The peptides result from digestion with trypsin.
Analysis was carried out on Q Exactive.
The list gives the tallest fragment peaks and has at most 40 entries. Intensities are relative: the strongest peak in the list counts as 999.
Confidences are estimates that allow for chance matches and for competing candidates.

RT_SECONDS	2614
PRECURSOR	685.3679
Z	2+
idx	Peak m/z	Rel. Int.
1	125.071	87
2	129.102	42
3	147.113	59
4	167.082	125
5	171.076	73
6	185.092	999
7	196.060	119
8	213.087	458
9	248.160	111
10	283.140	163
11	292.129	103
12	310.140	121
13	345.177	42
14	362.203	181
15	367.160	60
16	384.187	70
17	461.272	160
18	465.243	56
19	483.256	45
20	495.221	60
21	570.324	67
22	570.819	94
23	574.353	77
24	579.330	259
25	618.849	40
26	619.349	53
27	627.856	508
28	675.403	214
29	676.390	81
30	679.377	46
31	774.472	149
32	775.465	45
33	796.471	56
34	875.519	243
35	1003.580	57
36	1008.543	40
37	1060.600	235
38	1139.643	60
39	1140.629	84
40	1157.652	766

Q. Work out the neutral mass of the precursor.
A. Take the m/z, subtract 1.00728, multiply what remains by 2, and you get 1368.721 Da.

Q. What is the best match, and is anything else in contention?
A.
- DPPGQTVTIVNTK (confidence 99%)

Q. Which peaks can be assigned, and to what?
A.
y1 147.113
y2 248.160
y3 362.203
y4 461.272
y5 574.353
y6 675.403
y7 774.472
y8 875.519
y9 1003.580
y10 1060.600
y11 1157.652
y11²⁺ 579.330
y12²⁺ 627.856
b2 213.087
b3 310.140
b4 367.160
b5 495.221
b10 1008.543
y1-H2O 129.102
y3-NH3 345.177
y11-H2O 1139.643
y11-NH3 1140.629
y11-H2O²⁺ 570.324
y11-NH3²⁺ 570.819
y12-H2O²⁺ 618.849
y12-NH3²⁺ 619.349
b3-H2O 292.129
a2 185.092
int(PGQ) 283.140
int(PGQT) 384.187
int(PGQTV) 483.256

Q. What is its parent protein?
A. TonB-dependent receptor (EHO51_13195, A0A3G8MAR3, Methylocystis rosea), residues 69 to 81 (shared; other genes: 1).

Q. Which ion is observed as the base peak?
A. Identity of m/z 185.092: a2 - the first 2 residues (DP), charge 1+, minus CO.

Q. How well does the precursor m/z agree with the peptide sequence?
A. Taking 685.3697 as the calculated m/z, the error equals -2.7 ppm.